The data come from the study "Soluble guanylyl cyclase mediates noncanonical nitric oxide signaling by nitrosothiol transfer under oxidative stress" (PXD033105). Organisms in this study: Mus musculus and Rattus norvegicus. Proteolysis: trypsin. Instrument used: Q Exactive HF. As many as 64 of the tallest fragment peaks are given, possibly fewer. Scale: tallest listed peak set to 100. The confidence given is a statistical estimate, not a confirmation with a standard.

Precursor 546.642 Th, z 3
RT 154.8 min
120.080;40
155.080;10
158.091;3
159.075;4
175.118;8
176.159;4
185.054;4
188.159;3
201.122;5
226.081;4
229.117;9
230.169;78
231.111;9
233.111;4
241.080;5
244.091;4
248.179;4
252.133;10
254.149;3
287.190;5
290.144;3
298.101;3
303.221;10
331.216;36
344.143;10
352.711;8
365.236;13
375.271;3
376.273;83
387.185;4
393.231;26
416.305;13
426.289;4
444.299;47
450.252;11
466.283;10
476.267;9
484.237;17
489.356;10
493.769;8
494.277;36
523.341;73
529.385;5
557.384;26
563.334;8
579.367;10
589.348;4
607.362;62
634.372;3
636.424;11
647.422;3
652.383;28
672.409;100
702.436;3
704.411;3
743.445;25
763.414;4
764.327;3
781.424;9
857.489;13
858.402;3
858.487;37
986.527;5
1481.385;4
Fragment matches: imm. F = 120.080; int LD-CO = 201.122; int NE-H2O = 226.081; int LD = 229.117; whole tag = 230.169; int NE = 244.091; a1 = 303.221; b1 = 331.216; y1 = 376.273; a2 = 416.305; b2-H2O = 426.289; b2 = 444.299; y2 = 523.341; a3 = 529.385; b3 = 557.384; y3-H2O = 634.372; y3 = 652.383; b4 = 672.409; b5 = 743.445; y4-H2O = 763.414; y4 = 781.424; b6 = 857.489; b7 = 986.527
Candidate: (tmt)-TLLDANEEFK(tmt) (prob. 0.99)
Formula: C68[13C]8H122N14[15N]2O23 | Explained intensity: 61% | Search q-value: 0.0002 | Observed mass: 1636.904 Da | Order not shown by the fragments: none